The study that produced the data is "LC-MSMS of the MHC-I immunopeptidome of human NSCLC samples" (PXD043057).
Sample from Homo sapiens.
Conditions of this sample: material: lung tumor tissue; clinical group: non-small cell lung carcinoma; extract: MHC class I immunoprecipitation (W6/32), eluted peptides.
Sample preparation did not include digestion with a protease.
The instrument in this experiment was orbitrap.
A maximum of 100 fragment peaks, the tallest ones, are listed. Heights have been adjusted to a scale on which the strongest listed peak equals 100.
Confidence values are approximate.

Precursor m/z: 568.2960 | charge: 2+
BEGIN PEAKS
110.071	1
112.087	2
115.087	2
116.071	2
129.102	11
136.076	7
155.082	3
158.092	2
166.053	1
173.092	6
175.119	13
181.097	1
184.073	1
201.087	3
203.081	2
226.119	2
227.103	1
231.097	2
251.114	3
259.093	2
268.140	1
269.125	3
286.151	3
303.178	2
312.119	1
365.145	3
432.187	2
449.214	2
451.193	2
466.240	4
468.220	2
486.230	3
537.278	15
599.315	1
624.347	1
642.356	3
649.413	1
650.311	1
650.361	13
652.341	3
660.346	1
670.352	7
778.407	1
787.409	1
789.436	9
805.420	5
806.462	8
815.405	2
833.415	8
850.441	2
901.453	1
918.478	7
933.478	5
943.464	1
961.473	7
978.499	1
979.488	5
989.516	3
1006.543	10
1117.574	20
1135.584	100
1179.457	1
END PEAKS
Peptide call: EAERIAYQR (confidence 99%)
Modifications: none; Formula: C48H78N16O16; Calculated monoisotopic mass: 1134.5782 Da; Intensity explained: 76%; Bond coverage: 8 of 8; Protein: Caldesmon (CALD1, Q05682); Protein's organism: Homo sapiens; Neutral mass: 1134.577 Da
Annotation:
175.119  y1
303.178  y2
466.240  y3
537.278  y4
650.361  y5
806.462  y6
1006.543  y8
201.087  b2
486.230  b4
599.315  b5
670.352  b6
833.415  b7
961.473  b8
158.092  y1-NH3
286.151  y2-NH3
449.214  y3-NH3
789.436  y6-NH3
918.478  y7-NH3
989.516  y8-NH3
312.119  b3-H2O
468.220  b4-H2O
652.341  b6-H2O
815.405  b7-H2O
943.464  b8-H2O
173.092  a2
642.356  a6
805.420  a7
933.478  a8
1135.584  precursor
112.087  immonium R-NH3
136.076  immonium Y